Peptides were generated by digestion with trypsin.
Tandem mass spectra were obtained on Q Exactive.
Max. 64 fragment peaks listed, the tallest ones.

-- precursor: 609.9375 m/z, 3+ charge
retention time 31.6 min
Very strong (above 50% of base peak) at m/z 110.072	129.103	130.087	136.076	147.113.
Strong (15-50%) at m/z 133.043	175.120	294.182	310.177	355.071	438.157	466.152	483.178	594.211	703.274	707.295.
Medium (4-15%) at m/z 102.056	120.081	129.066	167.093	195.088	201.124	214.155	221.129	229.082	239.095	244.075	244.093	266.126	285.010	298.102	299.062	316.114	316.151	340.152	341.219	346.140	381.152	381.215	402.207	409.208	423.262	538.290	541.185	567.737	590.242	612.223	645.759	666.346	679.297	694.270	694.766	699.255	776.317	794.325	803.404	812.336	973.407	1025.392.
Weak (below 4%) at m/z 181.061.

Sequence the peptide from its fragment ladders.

Precursor (3+) at m/z 609.9375: neutral mass 1826.791 Da.

The y series goes from the C-terminus, and its starting value is water plus a proton (19.018):
y1 147.113: +128.095 = K
y2 310.177: +163.064 = Y
y3 423.262: +113.085 = L/I
y4 538.290: +115.028 = D
y5 666.346: +128.056 = Q
y6 803.404: +137.058 = H
Step from the last y ion to MH+: 1024.39 = residues left unassigned

Reading from the N-terminal end, the b series starts at a proton (1.007):
b(n) 466.152: +465.145 = residues left unassigned
b(n) 594.211: +128.059 = Q
b(n) 707.295: +113.084 = L/I
b(n) 794.325: +87.030 = S
b(n) 1025.392: +231.067 = tentatively A + C(+57.02), order unknown

What the steps support is (465.145 Da)QLS(231.067 Da)HQDLYK; they leave the rest open. Mass does not tell L from I, so L stands for either.

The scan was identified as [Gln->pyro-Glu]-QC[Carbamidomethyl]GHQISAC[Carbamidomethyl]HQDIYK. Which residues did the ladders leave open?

465.145 Da is [Gln->pyro-Glu]-QC[Carbamidomethyl]GH, whose residues add up to 465.143.
231.067 Da is AC[Carbamidomethyl], whose residues add up to 231.068.
Peptide mass: 1826.783 Da (calculated).

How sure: 0.99
Peak assignments: H immonium (110.07), y1-H2O (129.10), y1-NH3 (130.09), C(cam) immonium (133.04), Y immonium (136.08), y1 (147.11), GH-CO internal (167.09), GH internal (195.09), IS internal (201.12), a2 (244.08), QD internal (244.09), HQ internal (266.13), y2 (310.18), HQD internal (381.15), y6 2+ (402.21), y3 (423.26), a4 (438.16), b4 (466.15), C[Carbamidomethyl]GHQ internal (483.18), y4 (538.29), C[Carbamidomethyl]HQD internal (541.19), b5 (594.21), b11 2+ (645.76), y5 (666.35), a6 (679.30), b12-H2O 2+ (694.27), b12-NH3 2+ (694.77), b12 2+ (703.27), b6 (707.30), b7-H2O (776.32), b7 (794.33), y6 (803.40), b9 (1025.39)